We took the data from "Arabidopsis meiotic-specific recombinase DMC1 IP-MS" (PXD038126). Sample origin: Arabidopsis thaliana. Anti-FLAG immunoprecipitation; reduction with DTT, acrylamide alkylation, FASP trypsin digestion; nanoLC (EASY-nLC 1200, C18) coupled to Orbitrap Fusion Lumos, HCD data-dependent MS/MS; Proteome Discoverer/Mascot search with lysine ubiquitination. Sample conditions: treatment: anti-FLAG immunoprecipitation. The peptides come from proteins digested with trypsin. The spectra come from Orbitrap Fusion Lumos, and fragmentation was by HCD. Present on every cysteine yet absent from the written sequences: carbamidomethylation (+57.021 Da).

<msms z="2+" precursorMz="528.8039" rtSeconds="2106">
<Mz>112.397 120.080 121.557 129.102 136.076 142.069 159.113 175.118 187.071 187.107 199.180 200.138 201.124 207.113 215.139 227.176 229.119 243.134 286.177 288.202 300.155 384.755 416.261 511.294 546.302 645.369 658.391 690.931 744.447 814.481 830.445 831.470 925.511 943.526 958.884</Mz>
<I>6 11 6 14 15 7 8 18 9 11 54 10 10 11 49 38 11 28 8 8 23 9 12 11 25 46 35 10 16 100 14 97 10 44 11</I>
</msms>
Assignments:
175.118	y1 +R
288.202	y2 +L
416.261	y3 +Q
658.391	y5 +EL
814.481	y7 +GV
943.526	y8 +E
243.134	b2 +IE
300.155	b3 +G
925.511	y8-H2O
215.139	a2
187.071	EG internal
201.124	VE-CO internal
229.119	VE internal
Interpretation: IEGVELQLR
Match confidence: secure, 99%
PTMs: none; Elemental formula: C46H81N13O15; Monoisotopic mass: 1055.5975 Da; Precursor error: -4.0 ppm; Intensity explained: 45%; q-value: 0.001; Observed mass: 1055.593 Da; Order taken from the database: E5-L6